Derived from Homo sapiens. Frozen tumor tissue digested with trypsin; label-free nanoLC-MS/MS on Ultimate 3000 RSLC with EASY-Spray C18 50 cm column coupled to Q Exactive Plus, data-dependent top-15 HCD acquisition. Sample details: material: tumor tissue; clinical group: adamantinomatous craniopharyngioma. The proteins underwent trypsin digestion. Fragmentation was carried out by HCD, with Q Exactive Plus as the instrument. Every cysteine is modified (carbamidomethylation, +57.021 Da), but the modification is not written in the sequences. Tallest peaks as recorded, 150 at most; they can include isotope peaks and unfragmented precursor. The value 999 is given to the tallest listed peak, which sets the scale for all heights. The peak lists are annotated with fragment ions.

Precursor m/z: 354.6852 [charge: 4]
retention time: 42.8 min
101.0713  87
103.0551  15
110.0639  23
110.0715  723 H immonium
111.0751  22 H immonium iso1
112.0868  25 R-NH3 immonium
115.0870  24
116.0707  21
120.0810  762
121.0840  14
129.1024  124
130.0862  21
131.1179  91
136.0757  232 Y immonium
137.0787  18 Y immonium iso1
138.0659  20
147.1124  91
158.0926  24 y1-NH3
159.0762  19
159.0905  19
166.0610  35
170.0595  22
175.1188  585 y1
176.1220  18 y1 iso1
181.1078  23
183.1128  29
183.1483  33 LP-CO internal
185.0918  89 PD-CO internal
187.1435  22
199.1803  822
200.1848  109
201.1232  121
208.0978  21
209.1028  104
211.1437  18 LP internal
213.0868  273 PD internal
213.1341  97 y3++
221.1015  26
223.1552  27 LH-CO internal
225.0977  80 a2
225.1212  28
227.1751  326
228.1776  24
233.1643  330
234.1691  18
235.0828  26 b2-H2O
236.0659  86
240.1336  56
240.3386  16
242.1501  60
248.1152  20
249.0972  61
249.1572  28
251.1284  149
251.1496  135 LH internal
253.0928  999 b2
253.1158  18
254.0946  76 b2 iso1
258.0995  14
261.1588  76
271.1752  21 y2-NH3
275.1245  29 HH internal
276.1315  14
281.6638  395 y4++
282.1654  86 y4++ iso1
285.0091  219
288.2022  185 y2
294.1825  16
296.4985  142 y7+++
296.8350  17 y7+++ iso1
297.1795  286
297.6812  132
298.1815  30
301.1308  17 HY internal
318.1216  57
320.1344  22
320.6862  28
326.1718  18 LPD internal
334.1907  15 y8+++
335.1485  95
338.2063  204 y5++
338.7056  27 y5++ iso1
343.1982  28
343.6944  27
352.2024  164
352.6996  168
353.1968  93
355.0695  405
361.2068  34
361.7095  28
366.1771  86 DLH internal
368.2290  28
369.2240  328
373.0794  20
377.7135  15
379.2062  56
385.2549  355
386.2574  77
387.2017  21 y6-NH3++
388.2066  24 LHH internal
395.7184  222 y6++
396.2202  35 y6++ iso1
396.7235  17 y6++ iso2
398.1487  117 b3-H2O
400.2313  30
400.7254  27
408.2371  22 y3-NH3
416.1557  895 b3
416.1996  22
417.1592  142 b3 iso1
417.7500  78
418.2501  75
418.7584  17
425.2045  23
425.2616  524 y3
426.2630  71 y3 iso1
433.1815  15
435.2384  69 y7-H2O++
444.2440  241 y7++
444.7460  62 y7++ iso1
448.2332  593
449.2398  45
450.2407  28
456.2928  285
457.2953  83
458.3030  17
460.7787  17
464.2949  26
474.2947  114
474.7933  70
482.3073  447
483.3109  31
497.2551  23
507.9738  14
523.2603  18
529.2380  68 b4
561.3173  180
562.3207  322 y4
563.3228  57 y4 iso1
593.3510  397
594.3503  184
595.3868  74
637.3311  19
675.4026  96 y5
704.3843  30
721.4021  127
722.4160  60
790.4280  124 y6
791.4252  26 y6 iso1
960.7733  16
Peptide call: DHYLPDLHHLR, probability 0.99
Mods: none
Chemical formula: C64H94N20O17
Precursor mass error: +0.8 ppm
Explained intensity: 44%
Bond coverage: 9 of 10
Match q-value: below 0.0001
Organism: Homo sapiens